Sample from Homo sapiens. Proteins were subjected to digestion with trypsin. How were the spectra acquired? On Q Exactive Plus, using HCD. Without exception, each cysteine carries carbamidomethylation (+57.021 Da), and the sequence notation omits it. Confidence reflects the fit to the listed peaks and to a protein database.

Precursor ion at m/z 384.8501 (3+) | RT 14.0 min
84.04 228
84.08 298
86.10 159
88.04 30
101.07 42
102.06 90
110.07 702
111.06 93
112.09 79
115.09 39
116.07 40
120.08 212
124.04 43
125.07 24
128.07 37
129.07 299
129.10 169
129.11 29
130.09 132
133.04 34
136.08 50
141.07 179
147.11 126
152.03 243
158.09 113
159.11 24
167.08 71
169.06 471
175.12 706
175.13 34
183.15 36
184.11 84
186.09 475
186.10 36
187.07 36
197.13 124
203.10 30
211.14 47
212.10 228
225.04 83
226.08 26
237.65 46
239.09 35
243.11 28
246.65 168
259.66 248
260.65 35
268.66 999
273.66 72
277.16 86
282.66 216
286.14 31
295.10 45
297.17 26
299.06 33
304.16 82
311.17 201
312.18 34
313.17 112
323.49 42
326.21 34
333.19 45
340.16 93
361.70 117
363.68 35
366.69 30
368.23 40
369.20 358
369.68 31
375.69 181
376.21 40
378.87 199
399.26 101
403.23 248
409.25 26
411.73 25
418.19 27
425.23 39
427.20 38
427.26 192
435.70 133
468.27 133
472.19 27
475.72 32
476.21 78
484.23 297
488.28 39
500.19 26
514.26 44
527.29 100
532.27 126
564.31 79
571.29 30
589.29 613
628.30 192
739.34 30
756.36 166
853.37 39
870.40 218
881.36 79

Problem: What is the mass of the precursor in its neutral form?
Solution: M = (m/z − 1.00728) × 3 = 1151.528 Da.

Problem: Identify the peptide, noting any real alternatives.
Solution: GQPNQCVGHR
Estimated confidence: 0.99

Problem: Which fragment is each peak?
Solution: {"y1": 175.12, "y2": 312.18, "y3": 369.20, "y4": 468.27, "y5": 628.30, "y6": 756.36, "y7": 870.40, "y7++": 435.70, "y8++": 484.23, "b2": 186.09, "y7-NH3": 853.37, "y8-NH3++": 475.72, "b2-NH3": 169.06, "a2": 158.09, "internal QPN": 340.16, "internal PNQC": 500.19, "immonium Q-NH3": 84.04, "immonium Q": 101.07, "immonium H": 110.07, "immonium R-NH3": 112.09, "immonium C(cam)": 133.04}